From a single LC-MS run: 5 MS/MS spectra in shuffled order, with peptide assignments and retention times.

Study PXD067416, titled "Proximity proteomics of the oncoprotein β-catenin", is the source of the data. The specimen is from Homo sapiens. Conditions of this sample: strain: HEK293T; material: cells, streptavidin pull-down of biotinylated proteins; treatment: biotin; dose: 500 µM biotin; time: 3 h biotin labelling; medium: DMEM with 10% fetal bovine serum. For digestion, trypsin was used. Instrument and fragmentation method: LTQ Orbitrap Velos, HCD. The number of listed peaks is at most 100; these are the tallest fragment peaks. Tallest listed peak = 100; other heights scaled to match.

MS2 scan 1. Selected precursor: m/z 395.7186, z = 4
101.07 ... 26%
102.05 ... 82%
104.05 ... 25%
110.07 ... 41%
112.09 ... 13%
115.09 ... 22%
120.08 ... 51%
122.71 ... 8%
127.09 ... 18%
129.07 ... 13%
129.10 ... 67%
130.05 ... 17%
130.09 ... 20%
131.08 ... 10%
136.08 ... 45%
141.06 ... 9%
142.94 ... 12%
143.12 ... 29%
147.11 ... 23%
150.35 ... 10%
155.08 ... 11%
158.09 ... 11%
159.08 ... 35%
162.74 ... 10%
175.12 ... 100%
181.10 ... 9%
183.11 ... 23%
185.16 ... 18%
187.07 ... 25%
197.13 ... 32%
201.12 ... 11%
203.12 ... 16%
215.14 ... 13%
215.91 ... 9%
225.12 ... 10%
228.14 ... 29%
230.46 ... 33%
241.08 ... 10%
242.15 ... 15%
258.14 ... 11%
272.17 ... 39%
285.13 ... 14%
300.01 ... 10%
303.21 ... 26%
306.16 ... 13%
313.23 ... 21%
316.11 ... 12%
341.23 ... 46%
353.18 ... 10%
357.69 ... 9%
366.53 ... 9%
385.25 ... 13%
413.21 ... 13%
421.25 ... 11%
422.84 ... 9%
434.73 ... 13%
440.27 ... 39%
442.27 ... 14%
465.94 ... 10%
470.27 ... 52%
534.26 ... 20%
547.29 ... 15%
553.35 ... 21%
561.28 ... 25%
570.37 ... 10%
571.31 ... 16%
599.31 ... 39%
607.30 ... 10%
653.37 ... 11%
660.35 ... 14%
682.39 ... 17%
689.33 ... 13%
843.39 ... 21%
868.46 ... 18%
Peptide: RALEELGEELHKR (0.99)
Explained peaks: 175.12 = y1, 303.21 = y2, 440.27 = y3, 553.35 = y4, 682.39 = y5, 868.46 = y7, 434.73 = y7^2, 228.14 = b2, 341.23 = b3, 470.27 = b4, 599.31 = b5, 158.09 = y1-NH3, 313.23 = a3, 442.27 = a4, 571.31 = a5, 316.11 = int(GEE), 102.05 = immonium E, 110.07 = immonium H, 112.09 = immonium R-NH3
Retention time: 35.6 min

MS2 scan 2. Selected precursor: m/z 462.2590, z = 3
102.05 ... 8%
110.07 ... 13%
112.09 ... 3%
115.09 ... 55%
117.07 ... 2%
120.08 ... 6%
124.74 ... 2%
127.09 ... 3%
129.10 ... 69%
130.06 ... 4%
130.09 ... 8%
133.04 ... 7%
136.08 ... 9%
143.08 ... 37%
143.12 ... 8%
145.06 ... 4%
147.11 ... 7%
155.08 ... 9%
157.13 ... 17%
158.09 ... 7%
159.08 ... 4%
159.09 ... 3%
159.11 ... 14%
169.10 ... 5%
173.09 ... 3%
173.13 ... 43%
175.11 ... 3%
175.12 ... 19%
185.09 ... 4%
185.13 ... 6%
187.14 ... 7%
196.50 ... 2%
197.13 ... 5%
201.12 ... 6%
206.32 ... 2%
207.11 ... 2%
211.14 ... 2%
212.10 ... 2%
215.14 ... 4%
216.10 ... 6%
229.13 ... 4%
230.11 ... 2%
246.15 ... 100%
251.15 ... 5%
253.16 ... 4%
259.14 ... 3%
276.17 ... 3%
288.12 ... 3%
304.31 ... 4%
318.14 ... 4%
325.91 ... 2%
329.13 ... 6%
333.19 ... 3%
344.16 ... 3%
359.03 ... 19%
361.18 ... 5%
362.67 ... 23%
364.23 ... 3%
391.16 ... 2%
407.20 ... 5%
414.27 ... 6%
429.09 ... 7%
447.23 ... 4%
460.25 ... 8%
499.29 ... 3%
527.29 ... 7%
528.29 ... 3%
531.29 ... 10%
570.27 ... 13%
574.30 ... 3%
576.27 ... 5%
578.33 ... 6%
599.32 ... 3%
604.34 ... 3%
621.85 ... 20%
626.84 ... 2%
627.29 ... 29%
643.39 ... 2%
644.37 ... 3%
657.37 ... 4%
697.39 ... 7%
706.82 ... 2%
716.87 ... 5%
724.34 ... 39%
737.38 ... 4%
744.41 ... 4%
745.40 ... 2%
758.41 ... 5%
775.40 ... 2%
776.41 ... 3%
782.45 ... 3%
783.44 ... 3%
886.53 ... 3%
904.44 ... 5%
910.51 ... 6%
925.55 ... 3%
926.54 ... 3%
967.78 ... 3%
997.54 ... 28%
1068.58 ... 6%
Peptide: AASGALRNLAVDAR (0.99)
Explained peaks: 175.12 = y1, 246.15 = y2, 361.18 = y3, 460.25 = y4, 531.29 = y5, 644.37 = y6, 758.41 = y7, 578.33 = y11^2, 621.85 = y12^2, 657.37 = y13^2, 143.08 = b2, 230.11 = b3, 158.09 = y1-NH3, 229.13 = y2-NH3, 344.16 = y3-NH3, 212.10 = b3-H2O, 115.09 = a2, 216.10 = int(ASG), 112.09 = immonium R-NH3
Retention time: 41.6 min

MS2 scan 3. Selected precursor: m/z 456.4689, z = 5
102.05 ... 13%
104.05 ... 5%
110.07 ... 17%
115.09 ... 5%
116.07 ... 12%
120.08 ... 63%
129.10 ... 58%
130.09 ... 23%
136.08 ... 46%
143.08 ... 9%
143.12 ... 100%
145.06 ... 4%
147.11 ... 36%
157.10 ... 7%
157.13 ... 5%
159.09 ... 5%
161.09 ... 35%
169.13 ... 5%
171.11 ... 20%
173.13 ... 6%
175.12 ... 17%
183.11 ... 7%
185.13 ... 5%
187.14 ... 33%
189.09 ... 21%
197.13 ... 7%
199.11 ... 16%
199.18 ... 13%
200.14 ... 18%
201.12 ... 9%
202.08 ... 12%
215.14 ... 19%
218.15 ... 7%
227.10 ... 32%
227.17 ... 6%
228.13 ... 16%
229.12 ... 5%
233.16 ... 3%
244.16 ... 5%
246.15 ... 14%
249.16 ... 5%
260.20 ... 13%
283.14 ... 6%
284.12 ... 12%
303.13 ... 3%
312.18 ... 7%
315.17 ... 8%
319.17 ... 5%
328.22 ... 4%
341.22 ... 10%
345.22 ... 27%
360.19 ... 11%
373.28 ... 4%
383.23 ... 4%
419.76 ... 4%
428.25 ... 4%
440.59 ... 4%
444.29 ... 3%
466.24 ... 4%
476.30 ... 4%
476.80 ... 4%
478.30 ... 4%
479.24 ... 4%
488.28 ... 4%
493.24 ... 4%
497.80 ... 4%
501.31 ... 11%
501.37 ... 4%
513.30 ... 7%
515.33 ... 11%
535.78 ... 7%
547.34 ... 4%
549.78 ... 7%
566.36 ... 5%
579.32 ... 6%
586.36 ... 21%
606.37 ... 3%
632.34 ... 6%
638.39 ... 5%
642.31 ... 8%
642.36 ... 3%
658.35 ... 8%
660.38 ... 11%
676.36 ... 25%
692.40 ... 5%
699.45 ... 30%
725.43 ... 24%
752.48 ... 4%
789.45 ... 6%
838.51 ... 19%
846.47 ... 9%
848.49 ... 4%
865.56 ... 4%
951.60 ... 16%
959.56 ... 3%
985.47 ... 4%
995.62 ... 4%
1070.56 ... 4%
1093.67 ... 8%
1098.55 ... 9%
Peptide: GISTKPVYIPEVELNHKLIK (0.99)
Explained peaks: 147.11 = y1, 260.20 = y2, 373.28 = y3, 187.14 = y3^2, 501.37 = y4, 752.48 = y6, 865.56 = y7, 497.80 = y8^2, 1093.67 = y9, 547.34 = y9^2, 660.38 = y11^2, 440.59 = y11^3, 171.11 = b2, 846.47 = b8, 959.56 = b9, 129.10 = y1-H2O, 130.09 = y1-NH3, 789.45 = y13-H2O^2, 143.12 = a2, 360.19 = int(PVY), 488.28 = int(KPVY), 102.05 = immonium E, 110.07 = immonium H, 136.08 = immonium Y
Retention time: 65.1 min

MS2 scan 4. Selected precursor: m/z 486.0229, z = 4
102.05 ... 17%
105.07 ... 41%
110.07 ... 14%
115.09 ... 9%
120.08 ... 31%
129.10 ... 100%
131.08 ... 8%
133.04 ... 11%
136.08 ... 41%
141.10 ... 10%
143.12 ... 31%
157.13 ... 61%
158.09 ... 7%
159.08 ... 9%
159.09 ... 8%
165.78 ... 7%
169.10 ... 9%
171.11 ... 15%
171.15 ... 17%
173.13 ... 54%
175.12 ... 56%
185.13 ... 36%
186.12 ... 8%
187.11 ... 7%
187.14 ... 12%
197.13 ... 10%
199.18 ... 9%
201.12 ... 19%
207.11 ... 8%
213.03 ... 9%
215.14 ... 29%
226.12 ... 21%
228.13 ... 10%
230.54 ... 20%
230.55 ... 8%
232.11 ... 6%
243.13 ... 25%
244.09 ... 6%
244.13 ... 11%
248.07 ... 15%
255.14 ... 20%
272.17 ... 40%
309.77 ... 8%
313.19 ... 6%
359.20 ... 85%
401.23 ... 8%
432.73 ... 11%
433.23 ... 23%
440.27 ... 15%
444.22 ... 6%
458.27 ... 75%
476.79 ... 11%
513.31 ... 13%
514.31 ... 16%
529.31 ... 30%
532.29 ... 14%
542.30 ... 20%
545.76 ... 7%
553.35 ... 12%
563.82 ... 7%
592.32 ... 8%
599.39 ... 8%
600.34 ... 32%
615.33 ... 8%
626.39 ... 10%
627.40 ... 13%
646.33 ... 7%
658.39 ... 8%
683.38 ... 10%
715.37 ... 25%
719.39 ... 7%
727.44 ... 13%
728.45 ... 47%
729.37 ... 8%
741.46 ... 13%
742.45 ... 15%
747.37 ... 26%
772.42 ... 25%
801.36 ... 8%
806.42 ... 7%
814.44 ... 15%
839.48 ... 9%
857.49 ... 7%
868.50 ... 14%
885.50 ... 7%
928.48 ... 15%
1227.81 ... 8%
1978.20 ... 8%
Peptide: LAVDKSASLKNVDAAVSPR (0.99)
Explained peaks: 175.12 = y1, 272.17 = y2, 359.20 = y3, 458.27 = y4, 529.31 = y5, 600.34 = y6, 715.37 = y7, 814.44 = y8, 928.48 = y9, 185.13 = b2, 772.42 = b8, 885.50 = b9, 158.09 = y1-NH3, 255.14 = y2-NH3, 157.13 = a2
Retention time: 51.7 min

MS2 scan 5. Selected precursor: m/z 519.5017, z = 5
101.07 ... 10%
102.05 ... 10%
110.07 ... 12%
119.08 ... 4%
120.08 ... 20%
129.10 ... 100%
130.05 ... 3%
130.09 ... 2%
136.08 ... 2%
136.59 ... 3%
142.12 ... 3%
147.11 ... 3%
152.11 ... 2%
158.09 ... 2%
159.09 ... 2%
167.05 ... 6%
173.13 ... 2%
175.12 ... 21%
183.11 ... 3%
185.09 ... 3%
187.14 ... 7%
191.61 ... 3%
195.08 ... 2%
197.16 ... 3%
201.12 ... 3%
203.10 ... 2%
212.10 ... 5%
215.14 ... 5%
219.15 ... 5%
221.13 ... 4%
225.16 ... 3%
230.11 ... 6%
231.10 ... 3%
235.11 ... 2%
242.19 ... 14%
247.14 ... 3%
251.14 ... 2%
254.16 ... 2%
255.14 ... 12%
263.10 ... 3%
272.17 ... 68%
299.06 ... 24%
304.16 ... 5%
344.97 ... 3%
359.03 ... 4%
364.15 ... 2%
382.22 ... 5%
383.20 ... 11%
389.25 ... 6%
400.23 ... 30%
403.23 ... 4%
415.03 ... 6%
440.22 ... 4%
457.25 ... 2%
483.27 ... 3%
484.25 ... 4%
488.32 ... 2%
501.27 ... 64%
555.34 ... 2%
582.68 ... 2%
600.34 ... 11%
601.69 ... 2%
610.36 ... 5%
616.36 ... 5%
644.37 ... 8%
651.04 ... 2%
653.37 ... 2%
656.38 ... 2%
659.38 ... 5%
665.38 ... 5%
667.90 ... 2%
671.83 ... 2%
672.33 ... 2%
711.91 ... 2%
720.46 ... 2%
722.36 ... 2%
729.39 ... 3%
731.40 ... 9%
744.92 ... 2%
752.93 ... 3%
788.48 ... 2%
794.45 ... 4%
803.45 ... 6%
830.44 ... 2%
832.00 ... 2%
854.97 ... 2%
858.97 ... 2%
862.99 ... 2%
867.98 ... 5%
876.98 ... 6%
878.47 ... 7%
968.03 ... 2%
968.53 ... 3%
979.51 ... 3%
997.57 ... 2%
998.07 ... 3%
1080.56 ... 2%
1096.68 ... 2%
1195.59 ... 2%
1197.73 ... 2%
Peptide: IKFVIKRPELLTHSTTEVTQPR (0.99)
Explained peaks: 175.12 = y1, 272.17 = y2, 136.59 = y2^2, 400.23 = y3, 501.27 = y4, 251.14 = y4^2, 600.34 = y5, 729.39 = y6, 830.44 = y7, 242.19 = b2, 389.25 = b3, 488.32 = b4, 788.48 = b13^2, 832.00 = b14^2, 997.57 = b17^2, 665.38 = b17^3, 158.09 = y1-NH3, 254.16 = y2-H2O, 255.14 = y2-NH3, 382.22 = y3-H2O, 383.20 = y3-NH3, 483.27 = y4-H2O, 484.25 = y4-NH3, 225.16 = b2-NH3, 173.13 = int(VT-CO), 183.11 = int(VT-H2O), 185.09 = int(TT-H2O), 187.14 = int(LT-CO), 201.12 = int(VT), 203.10 = int(TT), 212.10 = int(TQ-H2O), 215.14 = int(LT), 219.15 = int(FV-CO), 230.11 = int(TQ), 231.10 = int(TE), 247.14 = int(FV), 101.07 = immonium Q, 102.05 = immonium E, 110.07 = immonium H, 120.08 = immonium F, 998.07 = b17^2 M+1
Retention time: 60.4 min